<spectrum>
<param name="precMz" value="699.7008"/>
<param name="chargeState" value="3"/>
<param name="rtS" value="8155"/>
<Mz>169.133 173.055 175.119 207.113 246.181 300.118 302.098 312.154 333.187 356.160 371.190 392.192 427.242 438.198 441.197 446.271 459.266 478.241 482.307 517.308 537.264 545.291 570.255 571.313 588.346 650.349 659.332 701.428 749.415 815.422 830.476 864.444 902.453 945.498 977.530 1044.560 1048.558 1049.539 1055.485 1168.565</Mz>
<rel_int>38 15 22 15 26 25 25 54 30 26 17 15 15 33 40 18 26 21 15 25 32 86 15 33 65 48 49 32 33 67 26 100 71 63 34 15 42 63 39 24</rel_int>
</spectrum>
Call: PGPGEVLVDLAFSGVNPSDVK, probability 0.99
Mods: none; Molecular formula: C94H149N23O31; Monoisotopic mass: 2096.0790 Da; Explained intensity: 46%; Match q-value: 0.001; Organism: Ruegeria pomeroyi
Peaks accounted for:
246.181 → y2
545.291 → y5
659.332 → y6
815.422 → y8
902.453 → y9
438.198 → b5
537.264 → b6
650.349 → b7
749.415 → b8
864.444 → b9
977.530 → b10
1048.558 → b11
371.190 → y7-NH3 2+
300.118 → internal PSD

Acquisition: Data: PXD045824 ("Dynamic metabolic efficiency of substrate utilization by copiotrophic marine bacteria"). Species in the dataset: Alteromonas macleodii and Ruegeria pomeroyi DSS-3. Conditions of this sample: strain: DSS-3; material: cells; medium: acetate. Proteolysis: trypsin. Instrument of acquisition: Orbitrap Fusion.